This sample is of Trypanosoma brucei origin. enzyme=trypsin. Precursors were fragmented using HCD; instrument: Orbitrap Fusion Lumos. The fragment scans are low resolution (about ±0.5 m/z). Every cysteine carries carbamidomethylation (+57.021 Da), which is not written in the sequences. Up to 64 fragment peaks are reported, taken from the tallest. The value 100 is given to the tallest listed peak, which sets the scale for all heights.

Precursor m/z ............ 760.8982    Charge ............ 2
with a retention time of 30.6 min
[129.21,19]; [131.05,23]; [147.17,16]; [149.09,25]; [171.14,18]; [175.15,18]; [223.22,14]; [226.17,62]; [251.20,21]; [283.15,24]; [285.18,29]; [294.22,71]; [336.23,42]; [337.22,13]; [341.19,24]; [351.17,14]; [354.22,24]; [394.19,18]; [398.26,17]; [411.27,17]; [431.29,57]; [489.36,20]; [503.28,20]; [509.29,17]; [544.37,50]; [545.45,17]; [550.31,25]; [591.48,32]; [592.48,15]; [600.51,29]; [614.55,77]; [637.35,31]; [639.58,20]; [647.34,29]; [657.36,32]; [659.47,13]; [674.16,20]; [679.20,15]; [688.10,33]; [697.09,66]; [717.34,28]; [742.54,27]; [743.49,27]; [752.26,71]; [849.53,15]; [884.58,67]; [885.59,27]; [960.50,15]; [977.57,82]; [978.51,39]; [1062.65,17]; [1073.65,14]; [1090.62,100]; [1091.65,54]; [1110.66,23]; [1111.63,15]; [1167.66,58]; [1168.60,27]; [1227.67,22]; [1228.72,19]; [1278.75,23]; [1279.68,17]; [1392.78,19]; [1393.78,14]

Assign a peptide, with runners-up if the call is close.
KPQGPEPGADIHFK, 99%

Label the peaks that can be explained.
147.17: y1
294.22: y2
431.29: y3
544.37: y4
659.47: y5
884.58: y8
1110.66: y10
1167.66: y11
1392.78: y13
697.09: y13^2
226.17: b2
354.22: b3
411.27: b4
637.35: b6
977.57: b10
489.36: b10^2
1090.62: b11
1227.67: b12
614.55: b12^2
129.21: y1-H2O
336.23: b3-H2O
717.34: b7-NH3
960.50: b10-NH3
1073.65: b11-NH3
1062.65: a11
394.19: b4-NH3 or y7^2
688.10: b13^2 or y13-H2O^2
752.26: p-H2O^2
545.45: y4+i
885.59: y8+i
978.51: b10+i
1091.65: b11+i
1111.63: y10+i
1168.60: y11+i
1228.72: b12+i
1393.78: y13+i

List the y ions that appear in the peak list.
y1, y2, y3, y4, y5, y8, y10, y11 and y13.

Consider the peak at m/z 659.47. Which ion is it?
Ion y5 is the peak at m/z 659.47: the last 5 residues (DIHFK), charge 1+.

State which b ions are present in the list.
b2, b3, b4, b6, b10, b11 and b12.